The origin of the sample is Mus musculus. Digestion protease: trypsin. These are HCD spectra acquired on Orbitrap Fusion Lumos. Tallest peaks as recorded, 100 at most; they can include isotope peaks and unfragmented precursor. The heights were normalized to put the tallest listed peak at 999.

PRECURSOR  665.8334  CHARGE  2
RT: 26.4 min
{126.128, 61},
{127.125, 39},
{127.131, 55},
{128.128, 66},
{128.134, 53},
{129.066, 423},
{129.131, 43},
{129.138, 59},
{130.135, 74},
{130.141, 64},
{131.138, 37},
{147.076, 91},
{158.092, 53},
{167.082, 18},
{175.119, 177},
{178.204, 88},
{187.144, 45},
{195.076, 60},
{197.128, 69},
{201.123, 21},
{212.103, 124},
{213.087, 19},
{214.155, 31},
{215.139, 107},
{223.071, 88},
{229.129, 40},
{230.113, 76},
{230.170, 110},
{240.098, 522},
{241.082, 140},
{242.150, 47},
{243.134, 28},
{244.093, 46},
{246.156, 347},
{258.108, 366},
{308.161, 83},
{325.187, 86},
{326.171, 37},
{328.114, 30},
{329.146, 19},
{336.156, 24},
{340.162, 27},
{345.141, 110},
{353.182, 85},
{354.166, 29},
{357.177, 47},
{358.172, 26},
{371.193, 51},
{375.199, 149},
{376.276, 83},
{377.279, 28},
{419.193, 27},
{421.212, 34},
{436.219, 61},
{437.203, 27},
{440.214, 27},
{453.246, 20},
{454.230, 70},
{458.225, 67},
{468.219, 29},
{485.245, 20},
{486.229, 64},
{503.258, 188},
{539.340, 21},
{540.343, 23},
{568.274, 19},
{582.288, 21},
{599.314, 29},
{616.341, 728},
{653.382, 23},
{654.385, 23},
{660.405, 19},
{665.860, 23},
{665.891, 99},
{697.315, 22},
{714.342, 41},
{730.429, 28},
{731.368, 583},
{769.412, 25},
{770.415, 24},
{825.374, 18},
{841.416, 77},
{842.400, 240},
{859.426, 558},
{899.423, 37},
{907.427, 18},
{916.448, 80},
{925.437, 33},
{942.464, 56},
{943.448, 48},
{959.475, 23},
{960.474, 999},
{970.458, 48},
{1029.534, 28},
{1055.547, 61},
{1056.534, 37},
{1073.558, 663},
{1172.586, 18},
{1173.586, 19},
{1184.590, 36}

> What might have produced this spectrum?
1. EQLTQDLQEAR 99%

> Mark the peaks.
tag reporter (126.128), tag reporter (127.125), tag reporter (127.131), tag reporter (128.128), tag reporter (128.134), tag reporter (129.131), tag reporter (129.138), tag reporter (130.135), tag reporter (130.141), tag reporter (131.138), y1-NH3 (158.092), y1 (175.119), LT-CO internal (187.144), LT-H2O internal (197.128), QL-CO internal (214.155), LT internal (215.139), y2-NH3 (229.129), a2 (230.113), b2-H2O (240.098), b2-NH3 (241.082), QL internal (242.150), QD internal (244.093), y2 (246.156), b2 (258.108), QEA internal (329.146), TQD internal (345.141), b3-H2O (353.182), b3-NH3 (354.166), QDL internal (357.177), y3-NH3 (358.172), b3 (371.193), y3 (375.199), y7-H2O 2+ (421.212), b4-H2O (454.230), LTQD internal (458.225), y4-H2O (485.245), y4-NH3 (486.229), y4 (503.258), b5-H2O (582.288), y5-NH3 (599.314), y5 (616.341), b6-H2O (697.315), y6-NH3 (714.342), y6 (731.368), y7-H2O (841.416), y7-NH3 (842.400), y7 (859.426), y8-H2O (942.464), y8-NH3 (943.448), y8 (960.474), y9-H2O (1055.547), y9-NH3 (1056.534), y9 (1073.558), y10-NH3 (1184.590)

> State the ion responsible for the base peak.
The ion observed at m/z 960.474 is y8. It represents the last 8 residues (TQDLQEAR), charge 1+.

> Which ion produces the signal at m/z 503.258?
m/z 503.258 represents y4, namely the last 4 residues (QEAR), charge 1+.

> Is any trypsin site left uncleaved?
No.

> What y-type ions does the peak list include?
y1, y2, y3, y4, y5, y6, y7, y8 and y9.